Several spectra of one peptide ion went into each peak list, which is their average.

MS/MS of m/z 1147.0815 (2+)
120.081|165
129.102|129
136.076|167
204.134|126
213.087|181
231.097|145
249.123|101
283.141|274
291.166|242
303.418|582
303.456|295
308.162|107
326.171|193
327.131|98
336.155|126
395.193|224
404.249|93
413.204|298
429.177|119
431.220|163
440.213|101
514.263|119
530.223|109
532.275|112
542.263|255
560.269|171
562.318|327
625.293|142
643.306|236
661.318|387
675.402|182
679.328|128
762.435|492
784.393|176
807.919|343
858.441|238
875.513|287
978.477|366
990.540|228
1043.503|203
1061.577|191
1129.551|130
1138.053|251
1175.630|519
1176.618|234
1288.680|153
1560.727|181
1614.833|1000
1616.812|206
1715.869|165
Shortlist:
1) ETLSFTPDNINADISLGTLSGK: secure
Modified residues: none; Formula: C99H161N25O37; Calculated mass: 2292.1485 Da; Share of listed intensity explained: 61%; Organism: Escherichia coli; Residues whose order the peaks leave open: E1-T2, L3-F5, P7-I10, G17-T18, G21-K22
Peak annotations: 204.134 [y2 +GK] | 291.166 [y3 +S] | 404.249 [y4 +L] | 562.318 [y6 +GT] | 675.402 [y7 +L] | 762.435 [y8 +S] | 875.513 [y9 +I] | 990.540 [y10 +D] | 1061.577 [y11 +A] | 1175.630 [y12 +N] | 1614.833 [y16] | 807.919 [y16 2+] | 1715.869 [y17 +T] | 858.441 [y17 2+] | 231.097 [b2 +ET] | 679.328 [b6] | 129.102 [y1-H2O] | 213.087 [b2-H2O] | 326.171 [b3-H2O] | 413.204 [b4-H2O] | 560.269 [b5-H2O] | 661.318 [b6-H2O] | 249.123 [internal-FT] | 327.131 [internal-PDN] | 336.155 [internal-SFT] | 440.213 [internal-PDNI] | 625.293 [internal-PDNINA] | 120.081 [imm. F] | 1176.618 [y12 isotope]

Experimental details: Species sampled: Escherichia coli. Fragmentation was carried out by HCD.